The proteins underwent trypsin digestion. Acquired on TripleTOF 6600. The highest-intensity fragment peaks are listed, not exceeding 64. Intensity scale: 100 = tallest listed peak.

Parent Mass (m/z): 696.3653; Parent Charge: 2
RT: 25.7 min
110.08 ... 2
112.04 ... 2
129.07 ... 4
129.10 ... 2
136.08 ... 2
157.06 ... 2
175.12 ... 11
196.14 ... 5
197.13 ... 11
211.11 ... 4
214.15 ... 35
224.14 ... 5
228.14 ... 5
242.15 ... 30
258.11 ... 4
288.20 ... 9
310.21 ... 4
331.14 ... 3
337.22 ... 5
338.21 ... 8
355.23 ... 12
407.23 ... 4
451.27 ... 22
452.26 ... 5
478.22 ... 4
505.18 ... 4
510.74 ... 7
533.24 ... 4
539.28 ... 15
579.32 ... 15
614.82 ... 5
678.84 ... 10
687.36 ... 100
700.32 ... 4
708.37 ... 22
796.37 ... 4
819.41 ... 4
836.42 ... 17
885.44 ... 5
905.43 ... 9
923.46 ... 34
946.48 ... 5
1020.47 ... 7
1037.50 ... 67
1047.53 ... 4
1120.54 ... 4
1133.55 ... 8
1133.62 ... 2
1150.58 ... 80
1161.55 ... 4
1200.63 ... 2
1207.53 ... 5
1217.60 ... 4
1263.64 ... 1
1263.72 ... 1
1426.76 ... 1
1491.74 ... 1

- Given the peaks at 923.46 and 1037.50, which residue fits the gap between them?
  The two peaks differ by 114.04; this matches asparagine (N), residue mass 114.04.

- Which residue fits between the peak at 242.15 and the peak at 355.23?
  A difference of 113.08 is observed; it matches leucine or isoleucine (L/I), residue mass 113.08.

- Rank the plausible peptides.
  QILNSQEQYIR (99%)

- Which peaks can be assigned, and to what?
  175.12,y1 +R
288.20,y2 +I
451.27,y3 +Y
579.32,y4 +Q
708.37,y5 +E
836.42,y6 +Q
923.46,y7 +S
1037.50,y8 +N
1150.58,y9 +L
242.15,b2 +QI
355.23,b3 +L
1217.60,b10
819.41,y6-NH3
905.43,y7-H2O
1020.47,y8-NH3
510.74,y8-NH3^2
1133.55,y9-NH3
224.14,b2-H2O
337.22,b3-H2O
338.21,b3-NH3
539.28,b5-NH3
796.37,b7-NH3
214.15,a2
687.36,p-H2O^2
258.11,int QE

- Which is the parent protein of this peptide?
  isoleucine--tRNA ligase (CEY00_Acc08963, A0A2R6R952), residues 1186 to 1196; the same sequence is also encoded elsewhere (other genes: 1).

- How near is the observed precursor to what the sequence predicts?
  The mass error is -3.2 ppm, as the calculated m/z is 696.3675.

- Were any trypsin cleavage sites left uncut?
  No missed sites.